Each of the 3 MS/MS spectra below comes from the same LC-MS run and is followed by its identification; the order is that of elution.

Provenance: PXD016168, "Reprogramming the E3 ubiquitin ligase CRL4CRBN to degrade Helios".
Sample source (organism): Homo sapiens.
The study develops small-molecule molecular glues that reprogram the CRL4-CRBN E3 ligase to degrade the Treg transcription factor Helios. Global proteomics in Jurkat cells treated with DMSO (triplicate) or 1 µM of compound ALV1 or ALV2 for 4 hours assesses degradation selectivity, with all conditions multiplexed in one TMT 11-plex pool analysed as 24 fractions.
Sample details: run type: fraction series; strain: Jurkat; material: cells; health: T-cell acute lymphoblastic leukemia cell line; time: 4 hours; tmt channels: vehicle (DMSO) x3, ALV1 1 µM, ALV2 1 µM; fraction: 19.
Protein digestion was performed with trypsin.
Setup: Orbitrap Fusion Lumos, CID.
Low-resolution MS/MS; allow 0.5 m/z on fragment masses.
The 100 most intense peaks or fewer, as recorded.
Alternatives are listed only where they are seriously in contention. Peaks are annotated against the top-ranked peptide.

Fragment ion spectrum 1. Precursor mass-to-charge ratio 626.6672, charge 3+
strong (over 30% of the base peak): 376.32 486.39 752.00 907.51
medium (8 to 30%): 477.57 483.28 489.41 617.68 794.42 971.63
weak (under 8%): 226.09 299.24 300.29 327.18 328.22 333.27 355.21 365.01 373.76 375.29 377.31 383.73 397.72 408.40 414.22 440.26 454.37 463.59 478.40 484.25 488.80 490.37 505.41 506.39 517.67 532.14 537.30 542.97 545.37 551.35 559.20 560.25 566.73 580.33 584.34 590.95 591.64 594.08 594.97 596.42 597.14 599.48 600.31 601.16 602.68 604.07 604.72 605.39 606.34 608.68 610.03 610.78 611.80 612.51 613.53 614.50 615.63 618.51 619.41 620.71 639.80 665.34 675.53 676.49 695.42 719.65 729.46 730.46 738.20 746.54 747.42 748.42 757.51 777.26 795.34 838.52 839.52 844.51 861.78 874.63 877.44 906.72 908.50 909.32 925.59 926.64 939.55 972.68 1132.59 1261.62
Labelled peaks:
- 486.39: y6 2+
- 907.51: b5
- 752.00: b10 2+
- 376.32: y1
- 971.63: y6
- 489.41: y2
- 617.68: y3
- 477.57: y6-H2O 2+
- 794.42: b4
- 454.37: b5 2+
- 908.50: b5 isotope
- 397.72: b4 2+
- 695.42: b9 2+
- 746.54: y4
- 542.97: y7 2+
- 377.31: y1 isotope
- 618.51: y3 isotope
- 972.68: y6 isotope
- 795.34: b4 isotope
- 747.42: y4 isotope
- 490.37: y2 isotope
Peptide candidates:
1. [TMT6plex]-C[Carbamidomethyl]M[Oxidation]QEIPQEQIK[TMT6plex], 0.99
Molecular formula: C74[13C]8H138N18[15N]2O25S2
Calculated monoisotopic mass: 1876.9793 Da
Share of listed intensity explained: 72%

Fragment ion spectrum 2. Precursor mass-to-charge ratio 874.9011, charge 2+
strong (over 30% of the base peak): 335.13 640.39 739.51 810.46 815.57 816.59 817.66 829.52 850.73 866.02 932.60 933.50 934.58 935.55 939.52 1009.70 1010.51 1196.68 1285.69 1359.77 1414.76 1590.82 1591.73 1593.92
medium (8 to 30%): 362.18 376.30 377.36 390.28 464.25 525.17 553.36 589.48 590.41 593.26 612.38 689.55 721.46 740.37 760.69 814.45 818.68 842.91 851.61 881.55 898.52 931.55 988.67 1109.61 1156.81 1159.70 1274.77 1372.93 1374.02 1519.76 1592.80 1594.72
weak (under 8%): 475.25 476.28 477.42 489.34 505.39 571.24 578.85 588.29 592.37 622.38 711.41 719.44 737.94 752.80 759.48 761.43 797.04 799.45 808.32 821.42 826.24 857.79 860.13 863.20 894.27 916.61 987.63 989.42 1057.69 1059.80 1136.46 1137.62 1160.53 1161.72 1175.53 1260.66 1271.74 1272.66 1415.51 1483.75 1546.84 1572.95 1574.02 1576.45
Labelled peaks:
- 810.46: b5
- 1010.51: y8
- 1359.77: y11
- 1009.70: b7
- 1196.68: y10
- 739.51: b4
- 1414.76: b10
- 866.02: precursor-H2O 2+
- 1285.69: b9
- 335.13: y2
- 939.52: y7
- 640.39: b3
- 1156.81: b8
- 553.36: b2
- 390.28: b1
- 740.37: y5
- 721.46: b4-H2O
- 464.25: y3
- 1109.61: y9
- 593.26: y4
- 612.38: a3
- 881.55: b6
- 362.18: a1
- 711.41: a4
- 622.38: b3-H2O
- 1546.84: a11
Peptide candidates:
1. [TMT6plex]-C[Carbamidomethyl]YSVAAQFEEC[Carbamidomethyl]R, 0.99
Molecular formula: C71[13C]4H114N19[15N]O24S2
Calculated monoisotopic mass: 1747.7861 Da
Share of listed intensity explained: 39%

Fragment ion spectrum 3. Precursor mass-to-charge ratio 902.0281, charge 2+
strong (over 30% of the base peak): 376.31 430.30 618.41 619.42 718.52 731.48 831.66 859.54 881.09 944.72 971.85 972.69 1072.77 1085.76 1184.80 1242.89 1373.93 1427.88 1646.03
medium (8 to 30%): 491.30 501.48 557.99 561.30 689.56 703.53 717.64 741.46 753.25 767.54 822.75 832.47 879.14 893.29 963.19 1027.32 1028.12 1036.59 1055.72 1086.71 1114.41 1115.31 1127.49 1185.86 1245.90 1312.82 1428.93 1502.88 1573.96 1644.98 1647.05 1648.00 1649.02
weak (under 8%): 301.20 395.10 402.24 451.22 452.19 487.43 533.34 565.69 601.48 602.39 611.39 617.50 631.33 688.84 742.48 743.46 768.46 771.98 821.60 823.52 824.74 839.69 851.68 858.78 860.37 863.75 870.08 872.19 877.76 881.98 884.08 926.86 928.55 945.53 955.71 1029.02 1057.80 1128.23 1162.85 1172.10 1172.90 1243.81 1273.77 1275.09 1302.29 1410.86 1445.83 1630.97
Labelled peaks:
- 1427.88: b11
- 972.69: b7
- 376.31: y1
- 831.66: y5
- 1085.76: b8
- 718.52: y4
- 859.54: b6
- 1072.77: y7
- 1184.80: b9
- 944.72: y6
- 619.42: y3
- 1242.89: y9
- 731.48: b5
- 618.41: b4
- 1373.93: y10
- 430.30: b2
- 893.29: precursor-H2O 2+
- 832.47: y5 isotope
- 491.30: y2
- 1185.86: y8
- 703.53: a5
- 1312.82: b10
- 1502.88: y11
- 561.30: b3
- 1055.72: y7-NH3
- 1086.71: b8 isotope
- 1428.93: b11 isotope
- 945.53: y6 isotope
- 301.20: b1
- 1057.80: a8
- 955.71: b7-NH3
- 1243.81: y9 isotope
- 533.34: a3
- 602.39: y3-NH3
- 601.48: y3-H2O
- 1410.86: b11-NH3
- 860.37: b6 isotope
Peptide candidates:
1. [TMT6plex]-AEMGIQLIVQDK[TMT6plex], 0.99
Molecular formula: C74[13C]8H141N17[15N]2O23S
Calculated monoisotopic mass: 1802.0378 Da
Share of listed intensity explained: 65%